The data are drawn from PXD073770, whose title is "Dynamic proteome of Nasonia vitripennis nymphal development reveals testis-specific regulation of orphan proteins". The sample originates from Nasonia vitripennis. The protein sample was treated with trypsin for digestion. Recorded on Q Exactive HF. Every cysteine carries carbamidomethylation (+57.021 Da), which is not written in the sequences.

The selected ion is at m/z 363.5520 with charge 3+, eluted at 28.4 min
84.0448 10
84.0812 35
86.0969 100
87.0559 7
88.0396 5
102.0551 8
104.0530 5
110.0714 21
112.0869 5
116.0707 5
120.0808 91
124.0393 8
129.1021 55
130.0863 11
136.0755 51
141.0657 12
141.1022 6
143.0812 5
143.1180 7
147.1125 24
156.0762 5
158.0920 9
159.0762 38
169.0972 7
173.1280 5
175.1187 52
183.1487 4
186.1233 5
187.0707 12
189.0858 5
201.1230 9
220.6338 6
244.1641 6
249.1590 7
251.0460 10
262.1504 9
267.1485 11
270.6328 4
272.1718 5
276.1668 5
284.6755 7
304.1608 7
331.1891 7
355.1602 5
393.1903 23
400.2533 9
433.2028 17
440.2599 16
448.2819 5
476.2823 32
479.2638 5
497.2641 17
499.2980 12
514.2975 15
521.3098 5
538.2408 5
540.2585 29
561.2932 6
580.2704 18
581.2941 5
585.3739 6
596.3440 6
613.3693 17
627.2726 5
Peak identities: y1+ +R 175.1187; y2+ +T 276.1668; y4+ +LS 476.2823; b2+ +KG 186.1233; b4+ +TL 400.2533; b5+ +N 514.2975; b6+ +V 613.3693; y1-NH3+ 158.0920; b2-NH3+ 169.0972; b6-NH3+ 596.3440; a6+ 585.3739; immonium K-NH3 84.0812; immonium L/I 86.0969; immonium N 87.0559; immonium R-NH3 112.0869
Likeliest peptide: KGTLNVLSTR
ID confidence: 0.99
Theoretical neutral mass: 1087.6350 Da | Precursor mass error: -0.7 ppm | Protein match: EGF-like domain-containing protein (A0A7M7PZD4) | Location: 832-841 | Protein's organism: Nasonia vitripennis | Precursor neutral mass: 1087.634 Da